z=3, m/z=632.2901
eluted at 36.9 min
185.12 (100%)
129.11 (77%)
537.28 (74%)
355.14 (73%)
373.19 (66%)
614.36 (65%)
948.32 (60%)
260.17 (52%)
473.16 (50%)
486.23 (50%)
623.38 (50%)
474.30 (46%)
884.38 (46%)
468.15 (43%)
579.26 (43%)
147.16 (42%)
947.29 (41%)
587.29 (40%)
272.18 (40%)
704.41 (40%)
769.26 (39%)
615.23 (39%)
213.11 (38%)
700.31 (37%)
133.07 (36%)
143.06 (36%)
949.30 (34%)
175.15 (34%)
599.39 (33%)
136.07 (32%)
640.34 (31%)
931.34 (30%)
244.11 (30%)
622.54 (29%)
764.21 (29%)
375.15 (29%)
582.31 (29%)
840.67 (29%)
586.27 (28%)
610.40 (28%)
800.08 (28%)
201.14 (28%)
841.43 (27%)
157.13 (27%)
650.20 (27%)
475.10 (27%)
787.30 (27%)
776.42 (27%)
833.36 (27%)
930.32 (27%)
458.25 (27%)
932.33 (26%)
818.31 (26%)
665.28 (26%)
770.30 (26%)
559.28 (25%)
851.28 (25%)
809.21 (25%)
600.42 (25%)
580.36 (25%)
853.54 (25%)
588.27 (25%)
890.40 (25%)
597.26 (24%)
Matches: {"QHGYLTSC[+57.0215]PSNLGTGM[+15.9949]R": 0.99}
PTMs: carbamidomethylation on C8 and oxidation on M16
Chemical formula: C77H123N25O27S2
Calculated monoisotopic mass: 1893.8462 Da
Explained intensity: 29%
Backbone bonds with an ion: 10 of 16
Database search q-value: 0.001
Protein match: Arginine kinase (A0A913WVJ4)
Measured neutral mass: 1893.848 Da
Identified fragments: 175.15 is y1, 537.28 is y5, 650.20 is y6, 764.21 is y7, 851.28 is y8, 948.32 is y9, 884.38 is y16(2+), 486.23 is b4, 599.39 is b5, 700.31 is b6, 947.29 is b8, 623.38 is b11(2+), 157.13 is y1-H2O, 582.31 is b5-NH3, 458.25 is a4, 787.30 is b7 or b15(2+), 136.07 is immonium Y, 949.30 is y9+i

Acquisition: Organism(s): Exaiptasia diaphana. Recorded for this sample: material: host tissue fraction (symbionts removed). Digestion was done with trypsin. These are HCD spectra acquired on Orbitrap Fusion Lumos. MS2 resolution: low (0.5 m/z tolerance).